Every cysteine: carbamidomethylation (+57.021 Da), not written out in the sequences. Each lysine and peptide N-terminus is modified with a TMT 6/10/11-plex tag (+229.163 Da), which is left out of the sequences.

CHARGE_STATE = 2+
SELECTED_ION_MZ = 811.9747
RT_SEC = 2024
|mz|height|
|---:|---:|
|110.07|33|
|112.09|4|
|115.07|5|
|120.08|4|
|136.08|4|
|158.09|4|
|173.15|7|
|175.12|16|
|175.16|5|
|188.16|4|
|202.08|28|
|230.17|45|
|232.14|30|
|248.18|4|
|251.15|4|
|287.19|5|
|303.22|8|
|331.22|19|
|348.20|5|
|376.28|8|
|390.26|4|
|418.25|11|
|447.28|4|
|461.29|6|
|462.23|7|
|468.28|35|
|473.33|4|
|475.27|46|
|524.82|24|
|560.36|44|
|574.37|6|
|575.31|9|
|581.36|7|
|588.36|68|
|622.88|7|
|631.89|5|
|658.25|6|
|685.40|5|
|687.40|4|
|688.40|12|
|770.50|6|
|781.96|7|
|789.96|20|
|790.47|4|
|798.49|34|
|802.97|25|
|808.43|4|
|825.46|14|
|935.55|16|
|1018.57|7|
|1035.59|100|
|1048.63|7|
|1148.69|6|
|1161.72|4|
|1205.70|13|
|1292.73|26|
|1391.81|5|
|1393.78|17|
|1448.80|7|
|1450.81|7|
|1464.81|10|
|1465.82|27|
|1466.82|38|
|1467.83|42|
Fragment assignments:
175.12: y1 +R
232.14: y2 +G
462.23: y4 +TE
575.31: y5 +L
688.40: y6 +L
825.46: y7 +H
1035.59: y9 +PI
1148.69: y10 +I
1205.70: y11 +G
1292.73: y12 +S
331.22: b1 +T
418.25: b2 +S
475.27: b3 +G
588.36: b4 +I
685.40: b5 +P
798.49: b6 +I
935.55: b7 +H
468.28: b7²⁺
1048.63: b8 +L
524.82: b8²⁺
1161.72: b9 +L
581.36: b9²⁺
631.89: b10²⁺ +T
1391.81: b11 +E
158.09: y1-NH3
808.43: y7-NH3
1018.57: y9-NH3
622.88: b10-H2O²⁺
687.40: b11-H2O²⁺
303.22: a1
390.26: a2
447.28: a3
560.36: a4
770.50: a6
802.97: precursor-H2O²⁺
251.15: IH internal
348.20: PIH internal
461.29: IPIH internal
574.37: PIHLL internal
110.07: immonium H
112.09: immonium R-NH3
230.17: cleaved tag
Peptide matches:
  TSGIPIHLLTEGR (prob. 99%)
PTMs: only the fixed ones | Calculated mass: 1621.9354 Da | Share of listed intensity explained: 74% | Specificity: one end was not made by the enzyme | Stretches of unproven order: none

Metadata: Sample from Chryseobacterium sp. P567. Sample conditions: strain: WX1; material: cells; time: 24 h; medium: doxycycline degradation medium. The peptides come from proteins digested with trypsin. Note that the data were acquired on Orbitrap Exploris 480 with HCD fragmentation.